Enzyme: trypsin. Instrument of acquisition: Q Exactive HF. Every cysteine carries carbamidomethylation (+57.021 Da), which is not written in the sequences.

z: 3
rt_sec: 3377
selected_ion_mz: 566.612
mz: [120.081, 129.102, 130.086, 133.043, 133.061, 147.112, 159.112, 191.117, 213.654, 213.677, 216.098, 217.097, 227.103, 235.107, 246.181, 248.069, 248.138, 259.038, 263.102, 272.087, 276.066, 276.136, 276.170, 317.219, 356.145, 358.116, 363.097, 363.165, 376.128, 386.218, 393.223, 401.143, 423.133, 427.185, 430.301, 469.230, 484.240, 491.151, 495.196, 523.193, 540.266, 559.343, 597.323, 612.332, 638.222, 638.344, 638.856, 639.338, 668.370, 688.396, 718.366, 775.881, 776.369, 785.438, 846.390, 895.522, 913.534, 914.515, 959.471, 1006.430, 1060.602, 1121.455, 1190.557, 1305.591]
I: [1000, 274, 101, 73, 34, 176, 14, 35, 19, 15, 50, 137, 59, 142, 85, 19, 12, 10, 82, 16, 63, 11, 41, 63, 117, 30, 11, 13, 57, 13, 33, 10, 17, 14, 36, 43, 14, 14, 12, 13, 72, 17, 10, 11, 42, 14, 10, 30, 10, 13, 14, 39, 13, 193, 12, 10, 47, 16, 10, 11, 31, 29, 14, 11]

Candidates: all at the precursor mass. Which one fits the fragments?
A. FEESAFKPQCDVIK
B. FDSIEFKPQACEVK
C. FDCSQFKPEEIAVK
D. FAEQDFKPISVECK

C - FDCSQFKPEEIAVK. Matched b and y ions per candidate: 3 for A, 6 for B, 16 for C and 3 for D.

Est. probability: 0.99
Peak labels: 120.081 is imm(F); 129.102 is y1-H2O; 130.086 is y1-NH3; 133.043 is imm(C(cam)); 147.112 is y1; 159.112 is y3++; 216.098 is internal SQ; 227.103 is internal PE; 235.107 is a2; 246.181 is y2; 248.069 is internal CS; 248.138 is internal QF-CO; 263.102 is b2; 276.066 is internal DC; 276.136 is internal QF; 276.170 is internal FK; 317.219 is y3; 356.145 is internal PEE; 358.116 is internal CSQ-H2O; 363.097 is internal DCS; 363.165 is internal SQF; 376.128 is internal CSQ; 393.223 is y7++; 423.133 is b3; 430.301 is y4; 469.230 is internal PEEI; 484.240 is internal KPEE; 491.151 is internal DCSQ; 523.193 is internal CSQF; 540.266 is internal PEEIA; 559.343 is y5; 638.222 is b5; 638.344 is y11++; 639.338 is internal PEEIAV; 718.366 is y12++; 775.881 is y13++; 785.438 is y7; 895.522 is y8-H2O; 913.534 is y8; 1060.602 is y9